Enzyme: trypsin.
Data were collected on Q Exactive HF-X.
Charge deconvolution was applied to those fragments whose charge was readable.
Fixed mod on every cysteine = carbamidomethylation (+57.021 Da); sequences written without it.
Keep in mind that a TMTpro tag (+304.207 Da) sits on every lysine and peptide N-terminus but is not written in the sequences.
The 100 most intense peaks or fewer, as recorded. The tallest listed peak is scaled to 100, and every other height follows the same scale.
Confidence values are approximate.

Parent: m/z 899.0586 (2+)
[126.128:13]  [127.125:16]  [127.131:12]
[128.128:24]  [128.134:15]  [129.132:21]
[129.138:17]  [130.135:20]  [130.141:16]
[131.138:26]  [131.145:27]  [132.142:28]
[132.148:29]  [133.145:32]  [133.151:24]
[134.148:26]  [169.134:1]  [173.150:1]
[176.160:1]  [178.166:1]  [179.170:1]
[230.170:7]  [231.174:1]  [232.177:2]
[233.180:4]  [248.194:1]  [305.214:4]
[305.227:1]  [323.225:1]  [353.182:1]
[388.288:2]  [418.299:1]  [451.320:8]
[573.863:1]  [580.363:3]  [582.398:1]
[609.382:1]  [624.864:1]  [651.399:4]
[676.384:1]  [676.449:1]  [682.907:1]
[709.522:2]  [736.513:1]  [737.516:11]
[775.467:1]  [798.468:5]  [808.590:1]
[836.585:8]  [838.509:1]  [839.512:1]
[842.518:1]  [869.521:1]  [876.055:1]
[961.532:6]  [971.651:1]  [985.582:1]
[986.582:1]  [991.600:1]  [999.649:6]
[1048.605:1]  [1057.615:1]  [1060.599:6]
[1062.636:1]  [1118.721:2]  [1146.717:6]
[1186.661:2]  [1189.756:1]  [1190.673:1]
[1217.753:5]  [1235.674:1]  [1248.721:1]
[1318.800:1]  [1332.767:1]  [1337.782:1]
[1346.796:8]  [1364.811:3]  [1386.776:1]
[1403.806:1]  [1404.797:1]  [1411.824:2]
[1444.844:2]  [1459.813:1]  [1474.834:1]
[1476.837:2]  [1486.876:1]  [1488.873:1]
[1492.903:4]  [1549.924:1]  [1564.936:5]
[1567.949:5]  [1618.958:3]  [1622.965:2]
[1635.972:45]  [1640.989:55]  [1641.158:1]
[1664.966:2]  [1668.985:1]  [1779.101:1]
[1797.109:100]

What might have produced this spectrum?
KVYFAEK 99%

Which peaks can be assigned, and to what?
{"126.128": "reporter ion", "127.125": "reporter ion", "127.131": "reporter ion", "128.128": "reporter ion", "128.134": "reporter ion", "129.132": "reporter ion", "129.138": "reporter ion", "130.135": "reporter ion", "130.141": "reporter ion", "131.138": "reporter ion", "131.145": "reporter ion", "132.142": "reporter ion", "132.148": "reporter ion", "133.145": "reporter ion", "133.151": "reporter ion", "134.148": "reporter ion", "305.214": "intact tag", "451.320": "y1+", "573.863": "b4++", "580.363": "y2+", "609.382": "b5++", "651.399": "y3+", "709.522": "a1+", "737.516": "b1+", "798.468": "y4+", "808.590": "a2+", "836.585": "b2+", "961.532": "y5+", "971.651": "a3+", "999.649": "b3+", "1060.599": "y6+", "1118.721": "a4+", "1146.717": "b4+", "1189.756": "a5+", "1217.753": "b5+", "1318.800": "a6+", "1346.796": "b6+", "1797.109": "precursor+"}

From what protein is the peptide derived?
Cysteine-rich protein 2 (LOC103050163, A0A9F2R6S7), residues 157 to 163.

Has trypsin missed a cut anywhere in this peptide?
1: after K1.

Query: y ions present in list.
y1, y2, y3, y4, y5 and y6.